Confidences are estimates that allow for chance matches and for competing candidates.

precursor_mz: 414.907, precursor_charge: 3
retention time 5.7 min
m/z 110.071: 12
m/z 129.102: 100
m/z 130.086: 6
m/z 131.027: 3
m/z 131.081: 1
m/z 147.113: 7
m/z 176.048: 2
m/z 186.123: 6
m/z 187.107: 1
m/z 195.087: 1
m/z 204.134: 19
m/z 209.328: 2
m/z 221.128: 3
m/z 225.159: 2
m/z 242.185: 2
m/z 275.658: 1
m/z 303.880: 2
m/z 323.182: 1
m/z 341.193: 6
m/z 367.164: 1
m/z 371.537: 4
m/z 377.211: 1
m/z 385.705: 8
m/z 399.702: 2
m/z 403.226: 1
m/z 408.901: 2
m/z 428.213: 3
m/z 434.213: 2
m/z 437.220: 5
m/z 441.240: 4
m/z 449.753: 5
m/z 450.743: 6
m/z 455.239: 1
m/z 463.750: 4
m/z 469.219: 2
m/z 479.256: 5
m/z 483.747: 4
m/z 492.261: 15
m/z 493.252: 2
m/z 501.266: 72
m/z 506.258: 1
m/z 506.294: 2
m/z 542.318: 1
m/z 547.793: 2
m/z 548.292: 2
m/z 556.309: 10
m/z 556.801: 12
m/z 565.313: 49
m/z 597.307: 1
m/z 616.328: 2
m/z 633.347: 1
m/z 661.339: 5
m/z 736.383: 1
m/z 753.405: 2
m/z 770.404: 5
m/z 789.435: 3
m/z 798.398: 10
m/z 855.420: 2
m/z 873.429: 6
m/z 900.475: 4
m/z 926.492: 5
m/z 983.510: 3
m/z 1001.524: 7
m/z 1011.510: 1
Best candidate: IKTFRQQHGK
Match confidence: very strong
Other contenders: none
Modifications: none; Molecular formula: C55H91N19O14; Intensity explained: 75%; Bond coverage: 8 of 9; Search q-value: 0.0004
Assigned peaks:
ion	m/z
H immonium	110.071
y1-H2O	129.102
y1-NH3	130.086
y1	147.113
y2-H2O	186.123
y2-NH3	187.107
HG internal	195.087
y2	204.134
b2-NH3	225.159
b2	242.185
y3-H2O	323.182
y3	341.193
y6++	377.211
precursor-H2O+++	408.901
y7++	450.743
y8-H2O++	492.261
y8++	501.266
y9-H2O++	556.309
y9-NH3++	556.801
y9++	565.313
y5	597.307
y6-NH3	736.383
y6	753.405
y7	900.475
y8-H2O	983.510
y8	1001.524

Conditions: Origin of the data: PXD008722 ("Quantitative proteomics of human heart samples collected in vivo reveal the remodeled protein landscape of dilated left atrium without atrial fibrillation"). Taxonomy: Homo sapiens. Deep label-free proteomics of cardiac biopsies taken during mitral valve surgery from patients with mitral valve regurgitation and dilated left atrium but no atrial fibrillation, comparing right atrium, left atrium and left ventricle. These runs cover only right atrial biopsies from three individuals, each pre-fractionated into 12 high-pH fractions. The sample: material: right atrium biopsy; clinical group: mitral valve regurgitation; fraction: 12. The proteins had been digested by trypsin. Acquisition: HCD on Q Exactive.